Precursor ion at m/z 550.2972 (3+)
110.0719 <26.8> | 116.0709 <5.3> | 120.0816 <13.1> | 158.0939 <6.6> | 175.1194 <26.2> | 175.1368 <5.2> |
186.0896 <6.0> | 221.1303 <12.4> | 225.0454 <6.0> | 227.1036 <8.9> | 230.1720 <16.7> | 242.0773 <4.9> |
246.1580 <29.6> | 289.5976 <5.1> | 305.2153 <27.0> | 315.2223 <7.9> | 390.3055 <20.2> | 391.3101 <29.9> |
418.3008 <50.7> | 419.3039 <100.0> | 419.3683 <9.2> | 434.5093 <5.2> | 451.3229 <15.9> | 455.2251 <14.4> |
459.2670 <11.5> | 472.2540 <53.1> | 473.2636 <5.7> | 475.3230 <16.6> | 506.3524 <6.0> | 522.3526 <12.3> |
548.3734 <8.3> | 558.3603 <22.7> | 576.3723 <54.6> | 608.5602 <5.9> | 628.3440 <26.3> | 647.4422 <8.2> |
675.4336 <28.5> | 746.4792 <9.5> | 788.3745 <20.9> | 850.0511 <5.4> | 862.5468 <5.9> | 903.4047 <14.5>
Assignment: (tmtpro)-LGTVADC(cam)GVPEAR (99%)
PTMs: a TMTpro tag on the N-terminus and carbamidomethylation on C7; Formula: C63[13C]7H118N18[15N]2O23S; Monoisotopic mass: 1647.8575 Da; Error: +7.4 ppm; Matched intensity: 58%; Bond coverage: 10 of 12; Observed mass: 1647.870 Da; Order not shown by the fragments: G8-V9, P10-E11
Marked peaks:
110.0719 <26.8> (unknown) | 116.0709 <5.3> (unknown) | 120.0816 <13.1> (unknown) | 158.0939 <6.6> (y1-17) | 175.1194 <26.2> (y1) | 175.1368 <5.2> (unknown) |
186.0896 <6.0> (unknown) | 221.1303 <12.4> (unknown) | 225.0454 <6.0> (unknown) | 227.1036 <8.9> (internal PE) | 230.1720 <16.7> (unknown) | 242.0773 <4.9> (unknown) |
246.1580 <29.6> (y2) | 289.5976 <5.1> (unknown) | 305.2153 <27.0> (cleaved tag) | 315.2223 <7.9> (unknown) | 390.3055 <20.2> (a1) | 391.3101 <29.9> (unknown) |
418.3008 <50.7> (b1) | 419.3039 <100.0> (unknown) | 419.3683 <9.2> (unknown) | 434.5093 <5.2> (unknown) | 451.3229 <15.9> (unknown) | 455.2251 <14.4> (y4-17) |
459.2670 <11.5> (unknown) | 472.2540 <53.1> (y4) | 473.2636 <5.7> (unknown) | 475.3230 <16.6> (b2) | 506.3524 <6.0> (unknown) | 522.3526 <12.3> (unknown) |
548.3734 <8.3> (a3) | 558.3603 <22.7> (b3-18) | 576.3723 <54.6> (b3) | 608.5602 <5.9> (unknown) | 628.3440 <26.3> (y6) | 647.4422 <8.2> (a4) |
675.4336 <28.5> (b4) | 746.4792 <9.5> (b5) | 788.3745 <20.9> (y7) | 850.0511 <5.4> (unknown) | 862.5468 <5.9> (unknown) | 903.4047 <14.5> (y8)

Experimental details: This sample is of Mus musculus origin. The sample: material: medial prefrontal cortex. Enzymatic digestion was performed using trypsin. Analysis was carried out on Orbitrap Fusion Lumos.